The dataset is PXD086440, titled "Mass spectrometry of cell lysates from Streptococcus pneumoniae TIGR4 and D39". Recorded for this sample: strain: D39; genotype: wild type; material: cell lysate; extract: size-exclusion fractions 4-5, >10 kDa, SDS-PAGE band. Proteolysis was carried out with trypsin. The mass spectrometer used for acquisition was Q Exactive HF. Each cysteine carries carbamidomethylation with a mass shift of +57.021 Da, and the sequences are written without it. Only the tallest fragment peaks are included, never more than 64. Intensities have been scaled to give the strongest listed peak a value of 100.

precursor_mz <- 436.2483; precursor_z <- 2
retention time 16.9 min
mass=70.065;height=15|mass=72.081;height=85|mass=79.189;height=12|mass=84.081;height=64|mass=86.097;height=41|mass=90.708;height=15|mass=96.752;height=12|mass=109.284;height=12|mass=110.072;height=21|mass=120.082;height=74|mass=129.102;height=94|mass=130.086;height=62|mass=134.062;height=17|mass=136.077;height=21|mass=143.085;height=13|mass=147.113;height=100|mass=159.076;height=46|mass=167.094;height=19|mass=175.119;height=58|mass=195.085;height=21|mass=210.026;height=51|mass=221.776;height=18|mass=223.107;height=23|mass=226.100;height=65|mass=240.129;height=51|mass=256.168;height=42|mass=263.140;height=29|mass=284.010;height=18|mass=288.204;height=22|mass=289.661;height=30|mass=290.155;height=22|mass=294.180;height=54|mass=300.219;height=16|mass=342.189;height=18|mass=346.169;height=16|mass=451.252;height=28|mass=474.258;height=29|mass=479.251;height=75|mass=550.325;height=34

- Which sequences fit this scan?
  RGQHVFK
Posterior probability: 85%

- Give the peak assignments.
  m/z 72.081: immonium V
m/z 84.081: immonium K-NH3
m/z 110.072: immonium H
m/z 120.082: immonium F
m/z 129.102: y1-H2O
m/z 130.086: y1-NH3
m/z 147.113: y1
m/z 240.129: b4^2
m/z 289.661: b5^2
m/z 294.180: y2
m/z 342.189: b3
m/z 451.252: a4
m/z 479.251: b4